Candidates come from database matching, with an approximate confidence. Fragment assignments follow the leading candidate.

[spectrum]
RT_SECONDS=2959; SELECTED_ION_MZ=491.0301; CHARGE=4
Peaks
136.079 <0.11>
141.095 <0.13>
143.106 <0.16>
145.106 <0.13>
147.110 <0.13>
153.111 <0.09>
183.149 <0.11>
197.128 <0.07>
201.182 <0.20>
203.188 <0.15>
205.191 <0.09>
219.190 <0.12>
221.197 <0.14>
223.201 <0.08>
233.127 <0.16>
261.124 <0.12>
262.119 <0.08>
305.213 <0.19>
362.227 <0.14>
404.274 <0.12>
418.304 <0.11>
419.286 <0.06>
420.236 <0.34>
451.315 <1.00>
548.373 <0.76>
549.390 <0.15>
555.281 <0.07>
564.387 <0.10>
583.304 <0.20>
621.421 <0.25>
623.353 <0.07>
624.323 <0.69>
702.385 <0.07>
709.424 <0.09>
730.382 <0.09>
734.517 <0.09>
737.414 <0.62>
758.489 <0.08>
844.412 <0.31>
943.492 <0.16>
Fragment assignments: 451.32 (y1 +K[iTRAQ8plex]) | 548.37 (y2 +P) | 420.24 (b1 +[iTRAQ8plex]-D) | 583.30 (b2 +Y) | 730.38 (b3 +F) | 844.41 (b4 +N) | 943.49 (b5 +V) | 702.39 (a3) | 305.21 (tag ion)
Assignment: [iTRAQ8plex]-DYFNVPYPLPK[iTRAQ8plex]
P(correct): 0.99
Also possible: n/a
Modified residues: an iTRAQ 8-plex tag on the N-terminus and an iTRAQ 8-plex tag on K11
Error: -0.3 ppm
Backbone bonds with an ion: 7 of 10
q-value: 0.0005
Measured neutral mass: 1960.091 Da
Residues the ladder does not order: P6-L9

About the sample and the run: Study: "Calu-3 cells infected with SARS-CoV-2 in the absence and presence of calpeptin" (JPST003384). Species: Homo sapiens. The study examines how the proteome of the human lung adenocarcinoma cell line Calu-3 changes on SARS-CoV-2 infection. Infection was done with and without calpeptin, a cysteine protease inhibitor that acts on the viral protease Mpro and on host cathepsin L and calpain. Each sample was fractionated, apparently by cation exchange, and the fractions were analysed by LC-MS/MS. Sample conditions: strain: Calu-3; material: cells. Proteolytic enzyme: trypsin. The peptides were measured on TripleTOF 5600.